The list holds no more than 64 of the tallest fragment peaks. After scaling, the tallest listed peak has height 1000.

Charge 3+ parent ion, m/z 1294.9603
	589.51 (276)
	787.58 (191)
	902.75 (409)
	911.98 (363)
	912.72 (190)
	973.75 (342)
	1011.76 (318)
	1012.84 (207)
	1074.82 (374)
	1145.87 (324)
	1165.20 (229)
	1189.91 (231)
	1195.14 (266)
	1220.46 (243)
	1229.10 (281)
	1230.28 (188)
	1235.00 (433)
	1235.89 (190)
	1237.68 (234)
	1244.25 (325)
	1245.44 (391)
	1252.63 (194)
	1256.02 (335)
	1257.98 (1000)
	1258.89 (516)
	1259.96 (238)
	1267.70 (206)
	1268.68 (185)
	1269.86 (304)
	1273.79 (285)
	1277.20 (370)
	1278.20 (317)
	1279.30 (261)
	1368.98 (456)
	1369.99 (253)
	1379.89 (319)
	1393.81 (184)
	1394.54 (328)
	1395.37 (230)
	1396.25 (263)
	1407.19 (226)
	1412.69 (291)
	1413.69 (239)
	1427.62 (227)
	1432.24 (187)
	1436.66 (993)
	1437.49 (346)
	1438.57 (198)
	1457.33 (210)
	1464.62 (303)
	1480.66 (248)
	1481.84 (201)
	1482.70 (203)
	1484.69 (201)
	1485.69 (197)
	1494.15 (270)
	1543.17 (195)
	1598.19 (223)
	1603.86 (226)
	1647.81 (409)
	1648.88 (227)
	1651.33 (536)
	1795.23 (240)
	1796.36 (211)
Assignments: 589.51: y5, 787.58: y7, 902.75: y8, 973.75: y9, 1011.76: b12, 1012.84: b12 isotope, 1074.82: y10, 1145.87: y11, 1256.02: b14, 1368.98: b15, 1379.89: y13, 1436.66: y26++, 1494.15: y27++, 1647.81: b33++, 1651.33: y32++, 1795.23: b19, 1796.36: b19 isotope
Leading candidate: IGQVALGGSGGNPFLGQQLSQQ(deam)SDYSM(ox)ATADVVDAEVR - doubtful, 30% / IGQVALGGSGGNPFLGQQLSQ(deam)QSDYSM(ox)ATADVVDAEVR - doubtful, 25% / IGQVALGGSGGNPFLGQ(deam)QLSQQSDYSM(ox)ATADVVDAEVR - doubtful, 20% / IGQVALGGSGGNPFLGQQ(deam)LSQQSDYSM(ox)ATADVVDAEVR - doubtful, 15%
Localization is not certain.
From protein: AAA+ ATPase domain-containing protein (SELMODRAFT_139726, D8QR57)
Residues: 538-575
Protein's organism: Selaginella moellendorffii

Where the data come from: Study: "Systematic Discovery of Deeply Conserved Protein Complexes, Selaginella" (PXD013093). Origin (species): Selaginella moellendorffii. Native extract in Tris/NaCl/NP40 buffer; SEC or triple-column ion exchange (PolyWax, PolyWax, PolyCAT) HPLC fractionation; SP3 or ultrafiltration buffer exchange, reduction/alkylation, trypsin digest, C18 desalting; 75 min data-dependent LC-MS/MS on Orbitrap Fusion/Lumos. Sample details: run type: fraction series; material: green tissue; extract: native protein extract, size exclusion chromatography; fraction: SEC fraction 20. Digestion enzyme: trypsin. Data acquired on Orbitrap Fusion Lumos. Fragment tolerance: 0.5 m/z.